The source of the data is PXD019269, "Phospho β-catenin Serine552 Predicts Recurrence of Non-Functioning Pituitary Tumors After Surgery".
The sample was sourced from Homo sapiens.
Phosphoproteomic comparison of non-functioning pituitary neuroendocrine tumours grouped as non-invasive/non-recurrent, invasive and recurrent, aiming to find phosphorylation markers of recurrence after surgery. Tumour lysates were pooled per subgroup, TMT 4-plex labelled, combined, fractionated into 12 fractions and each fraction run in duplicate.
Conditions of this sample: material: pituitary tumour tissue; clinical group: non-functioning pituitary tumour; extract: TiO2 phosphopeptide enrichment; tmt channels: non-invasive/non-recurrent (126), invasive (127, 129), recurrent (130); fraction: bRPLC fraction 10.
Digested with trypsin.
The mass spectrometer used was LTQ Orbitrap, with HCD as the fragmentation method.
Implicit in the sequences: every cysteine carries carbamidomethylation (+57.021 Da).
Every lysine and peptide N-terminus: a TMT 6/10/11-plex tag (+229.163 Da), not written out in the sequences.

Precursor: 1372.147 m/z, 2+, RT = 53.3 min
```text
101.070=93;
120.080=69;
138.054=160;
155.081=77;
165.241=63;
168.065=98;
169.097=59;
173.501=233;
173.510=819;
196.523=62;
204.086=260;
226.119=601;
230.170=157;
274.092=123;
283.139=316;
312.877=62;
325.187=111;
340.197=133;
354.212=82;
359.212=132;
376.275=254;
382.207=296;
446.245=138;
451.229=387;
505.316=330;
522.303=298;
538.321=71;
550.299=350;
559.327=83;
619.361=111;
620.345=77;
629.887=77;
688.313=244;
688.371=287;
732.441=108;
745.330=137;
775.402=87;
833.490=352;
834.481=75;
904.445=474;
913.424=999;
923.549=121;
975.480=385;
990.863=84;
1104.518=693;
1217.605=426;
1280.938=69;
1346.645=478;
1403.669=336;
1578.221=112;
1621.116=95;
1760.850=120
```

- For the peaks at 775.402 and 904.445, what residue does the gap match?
  Between the peaks lies a gap of 129.043, matching glutamate (E), for which the residue mass is 129.043.

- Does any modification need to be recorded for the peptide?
  No modifications to list.

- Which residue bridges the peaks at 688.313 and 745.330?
  Observed 57.017, residue mass 57.021, matched to glycine (G).

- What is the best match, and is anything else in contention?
  ESLESEAELEGLQDAPAGPQVSEE
Match confidence: 99%

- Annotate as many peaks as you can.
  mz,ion
101.070,immonium Q
155.081,int GP
169.097,int AP
226.119,int PQ
230.170,whole tag
283.139,int GPQ
325.187,int PQV
359.212,b1
382.207,int GPQV
446.245,b2
451.229,int PAGPQ
550.299,int PAGPQV
559.327,b3
688.313,y6
688.371,b4
745.330,y7
775.402,b5
904.445,b6
913.424,y9
975.480,b7
1104.518,b8
1217.605,b9
1346.645,b10
1403.669,b11

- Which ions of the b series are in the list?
  b1, b2, b3, b4, b5, b6, b7, b8, b9, b10 and b11.

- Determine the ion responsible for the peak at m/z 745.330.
  mz=745.330; ion=y7; description=the last 7 residues (GPQVSEE), charge 1+

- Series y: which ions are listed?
  y6, y7 and y9.

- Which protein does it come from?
  Ankyrin repeat and MYND domain-containing protein 2 (ANKMY2, Q8IV38), residues 418 to 441.